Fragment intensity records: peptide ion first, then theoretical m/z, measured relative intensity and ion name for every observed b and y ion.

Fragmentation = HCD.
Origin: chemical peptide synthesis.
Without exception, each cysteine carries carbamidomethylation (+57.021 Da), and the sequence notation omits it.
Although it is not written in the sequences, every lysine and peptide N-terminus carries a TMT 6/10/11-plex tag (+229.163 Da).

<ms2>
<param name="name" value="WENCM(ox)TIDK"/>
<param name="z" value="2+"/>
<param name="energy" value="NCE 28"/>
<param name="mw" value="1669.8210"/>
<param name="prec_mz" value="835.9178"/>
<productMz>376.276 545.292 416.250 491.303 1295.560 604.387 705.434 819.366 659.335 1126.543 852.470 1012.500 1067.449 1180.533 1255.586</productMz>
<rel_int>100 25 22 16 13 9 8 8 7 6 4 3 3 3 3</rel_int>
<ann>"y1" "b2" "b1" "y2" "b8" "y3" "y4" "b4" "b3" "y7" "y5" "y6" "b6" "b7" "y8"</ann>
</ms2>

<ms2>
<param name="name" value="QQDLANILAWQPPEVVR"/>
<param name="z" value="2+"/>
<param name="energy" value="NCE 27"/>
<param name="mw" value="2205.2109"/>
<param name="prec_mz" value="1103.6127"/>
<productMz>696.404 601.314 1510.822 1081.579 1012.562 1125.646 785.435 824.462 1196.684 1010.542 358.229 1194.663 175.119 1605.911 899.478 486.287 714.398 1382.763 1421.790 373.256 599.351 1492.827</productMz>
<rel_int>100 64 34 32 29 27 25 24 23 21 19 19 17 17 16 14 14 11 9 6 6 4</rel_int>
<ann>"y6" "b3" "b11" "y9" "b7" "b8" "b5" "y7" "b9" "y8" "b1" "y10" "y1" "y14" "b6" "b2" "b4" "b10" "y12" "y3" "y5" "y13"</ann>
</ms2>

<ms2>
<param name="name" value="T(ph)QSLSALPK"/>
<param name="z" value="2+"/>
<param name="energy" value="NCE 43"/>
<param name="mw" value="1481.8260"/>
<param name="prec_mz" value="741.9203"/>
<productMz>473.328 376.276 586.413 411.184 744.482 657.450 539.243 857.566 944.598</productMz>
<rel_int>100 22 8 5 5 3 1 1 1</rel_int>
<ann>"y2" "y1" "y3" "b1" "y5" "y4" "b2" "y6" "y7"</ann>
</ms2>

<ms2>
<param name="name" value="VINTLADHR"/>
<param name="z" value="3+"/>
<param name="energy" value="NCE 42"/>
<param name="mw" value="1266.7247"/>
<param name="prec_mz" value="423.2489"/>
<productMz>312.178 329.239 175.119 442.323 556.366 498.242 657.413 156.593 427.205 611.326 249.625</productMz>
<rel_int>100 66 44 40 36 12 7 3 3 3 1</rel_int>
<ann>"y2" "b1" "y1" "b2" "b3" "y4" "b4" "y2²⁺" "y3" "y5" "y4²⁺"</ann>
</ms2>

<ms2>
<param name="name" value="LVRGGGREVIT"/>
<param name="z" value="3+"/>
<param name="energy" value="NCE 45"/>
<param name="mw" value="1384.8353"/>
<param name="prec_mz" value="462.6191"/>
<productMz>343.254 120.066 385.248 299.716 442.323 788.426 233.150 769.488 356.737 463.298 527.820 328.226 522.301 731.405 577.354</productMz>
<rel_int>100 48 48 28 19 12 10 9 7 6 6 4 2 2 1</rel_int>
<ann>"b1" "y1" "b6²⁺" "b3²⁺" "b2" "y8" "y2" "b6" "b5²⁺" "b7²⁺" "b8²⁺" "b4²⁺" "y10²⁺" "y7" "b9²⁺"</ann>
</ms2>

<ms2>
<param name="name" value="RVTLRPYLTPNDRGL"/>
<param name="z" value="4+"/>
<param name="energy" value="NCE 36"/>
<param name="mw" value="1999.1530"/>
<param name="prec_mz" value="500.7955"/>
<productMz>671.347 336.177 443.945 345.224 552.653 574.294 514.310 410.262 665.414 372.568 772.395 193.639 460.251 558.348 428.290 189.123 132.102 614.890 285.862 472.265 386.701 476.296 350.239 758.418 807.952 828.475 885.479 293.697 318.213 476.816 586.387 699.471 770.962 707.894 1145.595</productMz>
<rel_int>100 55 49 37 37 36 19 18 18 16 14 13 13 11 10 9 8 8 7 7 6 6 4 3 3 3 3 2 2 2 2 2 2 1 1</rel_int>
<ann>"y6" "y6²⁺" "b9³⁺" "y3" "b12³⁺" "y5" "b11³⁺" "b8³⁺" "b9²⁺" "b7³⁺" "y7" "b1²⁺" "y4" "b7²⁺" "b5²⁺" "y2" "y1" "b8²⁺" "b5³⁺" "y12³⁺" "y7²⁺" "b10³⁺" "b4²⁺" "y13²⁺" "y14²⁺" "b12²⁺" "y8" "b3²⁺" "b6³⁺" "b6²⁺" "b3" "b4" "b11²⁺" "y12²⁺" "y10"</ann>
</ms2>

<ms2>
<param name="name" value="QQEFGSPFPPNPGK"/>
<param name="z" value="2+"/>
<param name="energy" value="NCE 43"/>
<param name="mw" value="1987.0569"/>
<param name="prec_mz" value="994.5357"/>
<productMz>530.350 358.229 615.330 376.276 486.287 838.498 906.452 819.420 741.446 762.398 644.393 433.297 1150.573 585.329</productMz>
<rel_int>100 66 57 38 38 32 24 23 19 19 13 11 4 1</rel_int>
<ann>"y3" "b1" "b3" "y1" "b2" "y6" "b6" "b5" "y5" "b4" "y4" "y2" "b8" "y9²⁺"</ann>
</ms2>

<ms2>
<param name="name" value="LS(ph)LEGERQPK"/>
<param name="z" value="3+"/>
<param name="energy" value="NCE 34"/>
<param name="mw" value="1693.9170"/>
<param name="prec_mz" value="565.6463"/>
<productMz>472.280 473.328 593.343 379.248 376.276 343.254 237.168 601.387 536.801 752.379 547.776 510.253 443.769 809.401 938.443</productMz>
<rel_int>100 92 44 40 29 22 16 16 13 8 7 4 3 3 2</rel_int>
<ann>"y6²⁺" "y2" "y8²⁺" "y4²⁺" "y1" "b1" "y2²⁺" "y3" "y7²⁺" "b4" "b7²⁺" "b2" "y5²⁺" "b5" "b6"</ann>
</ms2>

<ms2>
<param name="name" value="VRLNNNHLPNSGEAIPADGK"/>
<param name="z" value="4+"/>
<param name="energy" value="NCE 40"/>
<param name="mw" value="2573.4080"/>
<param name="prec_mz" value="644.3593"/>
<productMz>539.309 716.414 595.851 433.297 548.324 619.361 837.947 1190.696 358.711 376.276 1077.611 940.553 470.780 873.466 515.953 773.426 558.967 701.399 467.935 359.875 397.570 496.946 582.646 329.239 744.915 485.340</productMz>
<rel_int>100 97 73 57 45 40 31 30 25 17 17 14 12 11 10 10 9 9 8 5 5 5 5 3 3 1</rel_int>
<ann>"b7²⁺" "y5" "b8²⁺" "y2" "y3" "y4" "b13²⁺" "b8" "y5²⁺" "y1" "b7" "b6" "b6²⁺" "b14²⁺" "b12³⁺" "b12²⁺" "b13³⁺" "b10²⁺" "b10³⁺" "b7³⁺" "b8³⁺" "b11³⁺" "b14³⁺" "b1" "b11²⁺" "b2"</ann>
</ms2>